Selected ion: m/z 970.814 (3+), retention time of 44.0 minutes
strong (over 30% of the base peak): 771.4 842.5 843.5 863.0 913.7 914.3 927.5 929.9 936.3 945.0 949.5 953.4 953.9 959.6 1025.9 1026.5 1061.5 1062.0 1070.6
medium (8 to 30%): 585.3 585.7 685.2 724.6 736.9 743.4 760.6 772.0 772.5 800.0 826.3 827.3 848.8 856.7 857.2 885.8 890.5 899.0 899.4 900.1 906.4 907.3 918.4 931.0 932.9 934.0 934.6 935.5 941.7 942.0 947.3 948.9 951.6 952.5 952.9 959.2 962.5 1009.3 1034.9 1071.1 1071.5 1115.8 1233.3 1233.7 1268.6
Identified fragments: {"771.4": "y7", "842.5": "y8 +A", "941.7": "y9 +V", "929.9": "y19++", "863.0": "b18++", "942.0": "b20++ +AS", "1070.6": "b23++ +SVA", "1233.3": "b26++ +PEV", "843.5": "y8 isotope"}
Sequence: IHNAETSSAAAAASQSNLASSVAPEVSSPR
Conf.: strong
PTMs: none | Molecular formula: C119H196N38O47 | Theoretical neutral mass: 2909.4115 Da | Share of listed intensity explained: 23% | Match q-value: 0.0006 | Measured neutral mass: 2909.420 Da

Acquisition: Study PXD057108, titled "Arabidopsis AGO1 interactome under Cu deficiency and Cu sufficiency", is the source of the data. Origin (species): Arabidopsis thaliana. The sample: strain: Col-0; material: seedlings; time: 12 days growth; extract: Strep-Tactin affinity purification of TST-AGO1 complexes. For digestion, trypsin was used. Instrument = Orbitrap Fusion; fragmentation = CID. Fragment tolerance: 0.5 m/z.